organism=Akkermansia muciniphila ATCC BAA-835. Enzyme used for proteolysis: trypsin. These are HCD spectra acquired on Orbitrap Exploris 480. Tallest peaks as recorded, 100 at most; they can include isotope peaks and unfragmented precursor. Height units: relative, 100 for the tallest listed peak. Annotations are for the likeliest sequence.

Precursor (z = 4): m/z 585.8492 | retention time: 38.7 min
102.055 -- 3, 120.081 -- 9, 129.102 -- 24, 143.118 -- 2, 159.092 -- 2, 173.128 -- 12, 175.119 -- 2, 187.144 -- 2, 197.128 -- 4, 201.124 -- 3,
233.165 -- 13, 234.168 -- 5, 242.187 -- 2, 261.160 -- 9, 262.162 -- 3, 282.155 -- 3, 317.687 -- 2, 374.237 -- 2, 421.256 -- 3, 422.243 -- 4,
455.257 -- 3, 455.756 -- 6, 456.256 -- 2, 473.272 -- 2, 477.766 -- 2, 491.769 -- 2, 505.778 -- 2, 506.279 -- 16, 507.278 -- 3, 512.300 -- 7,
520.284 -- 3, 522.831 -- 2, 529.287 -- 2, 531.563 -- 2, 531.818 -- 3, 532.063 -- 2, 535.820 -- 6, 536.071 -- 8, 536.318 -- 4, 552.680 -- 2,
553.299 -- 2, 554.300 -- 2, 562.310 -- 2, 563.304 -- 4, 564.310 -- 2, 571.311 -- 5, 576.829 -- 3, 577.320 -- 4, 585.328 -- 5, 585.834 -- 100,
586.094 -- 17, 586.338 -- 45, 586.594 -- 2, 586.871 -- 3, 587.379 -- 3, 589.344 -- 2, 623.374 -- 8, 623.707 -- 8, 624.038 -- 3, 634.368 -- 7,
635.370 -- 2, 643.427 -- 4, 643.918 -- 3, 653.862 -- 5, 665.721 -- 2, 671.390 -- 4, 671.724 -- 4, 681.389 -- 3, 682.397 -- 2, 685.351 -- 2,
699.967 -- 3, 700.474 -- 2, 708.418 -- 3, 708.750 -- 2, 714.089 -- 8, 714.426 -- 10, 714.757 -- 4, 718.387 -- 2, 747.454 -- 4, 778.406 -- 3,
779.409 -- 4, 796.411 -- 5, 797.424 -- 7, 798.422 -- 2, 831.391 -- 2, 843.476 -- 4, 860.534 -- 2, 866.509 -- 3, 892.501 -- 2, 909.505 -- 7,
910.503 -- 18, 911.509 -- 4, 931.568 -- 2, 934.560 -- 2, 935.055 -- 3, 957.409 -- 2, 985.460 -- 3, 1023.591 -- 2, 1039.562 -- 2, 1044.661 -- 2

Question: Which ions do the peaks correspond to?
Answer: y1 = 175.12, y4 = 506.28, y5 = 634.37, y5²⁺ = 317.69, y6 = 747.45, y6²⁺ = 374.24, y7 = 860.53, y8 = 931.57, y9 = 1044.66, y9²⁺ = 522.83, y11²⁺ = 643.43, y12²⁺ = 699.97, y14³⁺ = 552.68, y16²⁺ = 934.56, y16³⁺ = 623.37, y18³⁺ = 671.39, y19³⁺ = 714.09, y19⁴⁺ = 535.82, b2 = 201.12, b5 = 473.27, b7 = 685.35, b5-H2O = 455.26, b6-NH3 = 553.30, a2 = 173.13, immonium E = 102.06, y4 M+1 = 507.28, y19⁴⁺ M+1 = 536.07, y19⁴⁺ M+2 = 536.32, y16³⁺ M+1 = 623.71, y16³⁺ M+2 = 624.04, y5 M+1 = 635.37, y18³⁺ M+1 = 671.72, y12²⁺ M+1 = 700.47, y19³⁺ M+1 = 714.43, y19³⁺ M+2 = 714.76, y16²⁺ M+1 = 935.06

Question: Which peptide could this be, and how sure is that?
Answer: SIKGSPDEQLLKLALLKSLMR [secure]
Likely interfering peptide: HLGIPAETAAEVLKEFAPPGHR (4+, m/z 585.82): b4 = 421.26, y5 = 563.30, b6 = 589.34, b7 = 718.39